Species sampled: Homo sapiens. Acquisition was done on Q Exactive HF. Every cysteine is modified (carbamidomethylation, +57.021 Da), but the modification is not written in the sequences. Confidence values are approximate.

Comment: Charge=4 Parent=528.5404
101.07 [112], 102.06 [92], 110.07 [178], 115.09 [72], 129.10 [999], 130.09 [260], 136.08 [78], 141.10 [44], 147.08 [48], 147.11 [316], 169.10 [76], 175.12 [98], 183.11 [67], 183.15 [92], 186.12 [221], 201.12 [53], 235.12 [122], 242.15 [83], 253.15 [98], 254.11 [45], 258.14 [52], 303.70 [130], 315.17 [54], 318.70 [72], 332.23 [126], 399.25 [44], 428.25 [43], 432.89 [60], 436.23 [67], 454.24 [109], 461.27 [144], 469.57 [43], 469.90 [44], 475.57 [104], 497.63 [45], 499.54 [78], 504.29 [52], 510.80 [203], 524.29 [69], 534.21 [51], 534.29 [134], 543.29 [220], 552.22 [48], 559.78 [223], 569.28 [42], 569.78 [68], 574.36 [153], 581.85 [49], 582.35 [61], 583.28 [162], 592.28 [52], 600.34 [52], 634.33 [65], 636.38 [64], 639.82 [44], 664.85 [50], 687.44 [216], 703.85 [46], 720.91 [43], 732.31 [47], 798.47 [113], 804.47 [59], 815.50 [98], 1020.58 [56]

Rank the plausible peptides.
1) EVRS[+79.9663]PTKAPHLQLIEGKK (confidence 0.95)

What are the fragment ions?
147.11 y1 +K; 332.23 y3 +GK; 461.27 y4 +E; 574.36 y5 +I; 687.44 y6 +L; 815.50 y7 +Q; 581.85 y10²⁺ +PHL; 552.22 b4; 592.28 b10²⁺; 475.57 b12³⁺ +LQ; 129.10 y1-H2O; 130.09 y1-NH3; 798.47 y7-NH3; 399.25 y7-H2O²⁺; 454.24 b4-H3PO4; 534.21 b4-H2O; 732.31 b6-H2O; 543.29 b10-H3PO4²⁺; 583.28 b10-H2O²⁺; 639.82 b11-H2O²⁺; 703.85 b12-H2O²⁺; 102.06 a1; 201.12 a2; 524.29 p-NH3⁴⁺; 141.10 internal AP-CO; 169.10 internal AP; 186.12 internal GK; 235.12 internal PH; 242.15 internal LQ; 315.17 internal EGK; 428.25 internal IEGK; 101.07 Imm-Q; 110.07 Imm-H; 582.35 y10²⁺ isotope

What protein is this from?
Band 4.1-like protein 2 (EPB41L2, O43491), residues 595 to 612.

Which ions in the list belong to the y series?
y1, y3, y4, y5, y6, y7 and y10.

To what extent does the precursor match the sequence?
The computed m/z is 528.5398; the error is therefore +1.2 ppm.

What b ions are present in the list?
b4, b10 and b12.